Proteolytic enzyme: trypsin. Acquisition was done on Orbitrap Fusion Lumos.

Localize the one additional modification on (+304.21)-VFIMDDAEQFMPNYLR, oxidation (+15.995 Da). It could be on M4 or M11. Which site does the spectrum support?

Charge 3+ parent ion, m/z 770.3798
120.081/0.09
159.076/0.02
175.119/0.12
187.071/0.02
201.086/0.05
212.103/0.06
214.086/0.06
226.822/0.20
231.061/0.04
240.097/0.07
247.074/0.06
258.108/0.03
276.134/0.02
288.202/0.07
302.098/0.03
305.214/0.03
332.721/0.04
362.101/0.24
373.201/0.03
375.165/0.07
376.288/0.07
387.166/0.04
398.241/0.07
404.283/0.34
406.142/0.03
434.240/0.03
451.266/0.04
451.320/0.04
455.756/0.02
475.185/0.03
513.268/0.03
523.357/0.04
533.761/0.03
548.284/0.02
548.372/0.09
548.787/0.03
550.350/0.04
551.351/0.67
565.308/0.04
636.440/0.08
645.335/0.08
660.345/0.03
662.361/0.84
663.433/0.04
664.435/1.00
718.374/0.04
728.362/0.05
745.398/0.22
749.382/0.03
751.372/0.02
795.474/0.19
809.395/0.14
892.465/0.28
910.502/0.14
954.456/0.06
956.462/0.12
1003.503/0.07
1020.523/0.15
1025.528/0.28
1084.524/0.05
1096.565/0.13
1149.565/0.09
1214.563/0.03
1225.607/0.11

The signal assigned to b4 at 795.474, y6 at 809.395 and b6 at 1025.528 is compatible with M11 and not with M4. The site is M11: (+304.21)-VFIMDDAEQFM(+15.99)PNYLR.

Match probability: 99%
Identified fragments: 120.081 [immonium F], 159.076 [int(DA-CO)], 175.119 [y1], 187.071 [int(DA)], 201.086 [int(AE)], 212.103 [int(PN)], 231.061 [int(DD)], 240.097 [int(EQ-H2O)], 247.074 [int(MD)], 258.108 [int(EQ)], 276.134 [int(QF)], 288.202 [y2], 302.098 [int(DDA)], 305.214 [whole tag], 362.101 [int(MDD)], 375.165 [int(PNY)], 376.288 [a1], 404.283 [b1], 434.240 [y3-NH3], 451.266 [y3], 475.185 [int(IMDD)], 523.357 [a2], 548.284 [y4-NH3], 551.351 [b2], 565.308 [y4], 636.440 [a3], 645.335 [y5-NH3], 662.361 [y5], 664.435 [b3], 745.398 [y6-CH4SO], 795.474 [b4], 809.395 [y6], 892.465 [y7-CH4SO], 910.502 [b5], 956.462 [y7], 1020.523 [y8-CH4SO], 1025.528 [b6], 1084.524 [y8], 1096.565 [b7], 1149.565 [y9-CH4SO], 1225.607 [b8]